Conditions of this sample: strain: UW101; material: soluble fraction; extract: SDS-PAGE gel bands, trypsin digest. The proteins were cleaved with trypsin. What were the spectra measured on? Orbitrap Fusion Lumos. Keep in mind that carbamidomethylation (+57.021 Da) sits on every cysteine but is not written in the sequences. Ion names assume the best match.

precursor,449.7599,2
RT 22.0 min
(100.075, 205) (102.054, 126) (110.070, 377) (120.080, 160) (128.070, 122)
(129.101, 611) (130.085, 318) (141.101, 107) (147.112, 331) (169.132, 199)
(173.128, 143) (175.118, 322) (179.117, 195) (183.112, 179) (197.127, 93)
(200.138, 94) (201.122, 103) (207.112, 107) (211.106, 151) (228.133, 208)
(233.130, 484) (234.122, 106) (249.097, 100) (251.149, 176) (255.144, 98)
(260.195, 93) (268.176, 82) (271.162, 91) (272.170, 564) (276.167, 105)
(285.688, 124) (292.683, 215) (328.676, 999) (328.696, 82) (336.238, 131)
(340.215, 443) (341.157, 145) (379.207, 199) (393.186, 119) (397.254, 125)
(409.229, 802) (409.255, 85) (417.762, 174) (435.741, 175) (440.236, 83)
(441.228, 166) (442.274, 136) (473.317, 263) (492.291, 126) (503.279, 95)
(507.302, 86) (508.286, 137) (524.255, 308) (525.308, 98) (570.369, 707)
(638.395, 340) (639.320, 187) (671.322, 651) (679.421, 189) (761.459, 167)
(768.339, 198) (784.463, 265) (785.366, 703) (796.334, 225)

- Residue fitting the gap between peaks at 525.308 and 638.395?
  Delta = 113.087; match: leucine or isoleucine (L/I) (residue mass 113.084).

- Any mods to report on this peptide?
  Yes, the following: oxidation on M1.

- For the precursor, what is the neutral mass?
  897.505 Da, i.e. (m/z − 1.00728) × 2.

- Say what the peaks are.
  * 147.112 = y1
* 260.195 = y2
* 397.254 = y3
* 525.308 = y4
* 638.395 = y5
* 639.320 = b5
* 129.101 = y1-H2O
* 130.085 = y1-NH3
* 507.302 = y4-H2O
* 508.286 = y4-NH3
* 197.127 = b2-CH4SO
* 233.130 = a2
* 417.762 = precursor-CH4SO^2
* 110.070 = H immonium

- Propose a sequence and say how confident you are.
  M[+15.9949]LIQHLK
How sure: 0.99